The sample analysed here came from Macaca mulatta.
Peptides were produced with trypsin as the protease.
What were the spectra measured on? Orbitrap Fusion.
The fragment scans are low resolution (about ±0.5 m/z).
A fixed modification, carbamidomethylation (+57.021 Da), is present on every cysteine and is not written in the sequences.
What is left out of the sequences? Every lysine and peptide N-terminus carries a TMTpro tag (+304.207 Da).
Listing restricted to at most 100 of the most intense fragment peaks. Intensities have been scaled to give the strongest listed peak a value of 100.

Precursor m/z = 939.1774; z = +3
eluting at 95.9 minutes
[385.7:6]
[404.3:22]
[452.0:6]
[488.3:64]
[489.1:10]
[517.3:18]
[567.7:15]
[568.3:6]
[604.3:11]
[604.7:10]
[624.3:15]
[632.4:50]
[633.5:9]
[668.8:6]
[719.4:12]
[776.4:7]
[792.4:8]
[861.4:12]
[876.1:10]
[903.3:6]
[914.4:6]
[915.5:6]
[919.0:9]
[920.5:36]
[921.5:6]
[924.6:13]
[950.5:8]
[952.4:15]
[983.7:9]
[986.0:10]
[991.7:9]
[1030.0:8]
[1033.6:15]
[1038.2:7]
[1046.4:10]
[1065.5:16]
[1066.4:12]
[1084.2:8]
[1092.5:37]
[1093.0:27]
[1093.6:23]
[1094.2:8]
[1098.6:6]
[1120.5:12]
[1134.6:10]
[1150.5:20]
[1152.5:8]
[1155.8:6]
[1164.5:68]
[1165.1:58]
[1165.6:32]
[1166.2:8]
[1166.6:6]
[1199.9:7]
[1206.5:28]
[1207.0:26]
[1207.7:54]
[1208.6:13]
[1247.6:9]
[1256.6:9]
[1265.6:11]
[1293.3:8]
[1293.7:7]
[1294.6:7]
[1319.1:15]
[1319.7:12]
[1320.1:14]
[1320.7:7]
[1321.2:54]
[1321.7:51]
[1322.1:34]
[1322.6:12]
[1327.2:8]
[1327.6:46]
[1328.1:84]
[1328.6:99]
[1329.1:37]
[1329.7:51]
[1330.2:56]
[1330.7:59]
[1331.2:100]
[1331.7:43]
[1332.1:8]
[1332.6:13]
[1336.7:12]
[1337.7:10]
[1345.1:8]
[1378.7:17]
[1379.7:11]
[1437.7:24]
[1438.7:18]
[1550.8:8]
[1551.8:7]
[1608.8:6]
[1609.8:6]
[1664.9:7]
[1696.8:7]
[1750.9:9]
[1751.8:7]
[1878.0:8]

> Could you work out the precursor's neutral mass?
2814.510 Da, which is the difference m/z − 1.00728 multiplied by 3.

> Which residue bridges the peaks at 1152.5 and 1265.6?
The difference is 113.1, which corresponds to leucine or isoleucine (L/I), residue mass 113.1.

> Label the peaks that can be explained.
488.3: y4
920.5: y5
1033.6: y6
1120.5: y7
1207.7: y8
1336.7: y9
668.8: y9^2
1437.7: y10
719.4: y10^2
1550.8: y11
1750.9: y13
876.1: y13^2
1092.5: y16^2
1150.5: y17^2
1206.5: y18^2
404.3: b1
517.3: b2
632.4: b3
792.4: b4
952.4: b5
1065.5: b6
1152.5: b7
1265.6: b8
1378.7: b9
1608.8: b11
1164.5: b15^2
1321.2: b18^2
1319.7: y9-NH3
1134.6: b7-H2O
1247.6: b8-H2O
1878.0: b14-H2O
1155.8: b15-H2O^2
604.3: y8^2 or a3
489.1: y4 iso1
633.5: b3 iso1
921.5: y5 iso1
1066.4: b6 iso1
1208.6: y8 iso1
1337.7: y9 iso1
1379.7: b9 iso1
1438.7: y10 iso1
1551.8: y11 iso1
1609.8: b11 iso1
1751.8: y13 iso1

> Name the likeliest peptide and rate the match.
VLDCCISLLTESSLKPTDR
Confidence: very strong, 99%
Could also be: -

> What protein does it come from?
Protein-glutamine gamma-glutamyltransferase 4 (TGM4, A0A5F8AHV0), residues 188 to 206; the same sequence is also encoded elsewhere (other genes: 1).

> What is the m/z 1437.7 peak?
The ion y10 accounts for m/z 1437.7: the last 10 residues (TESSLKPTDR), charge 1+.

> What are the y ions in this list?
y4, y5, y6, y7, y8, y9, y10, y11, y13, y16, y17 and y18.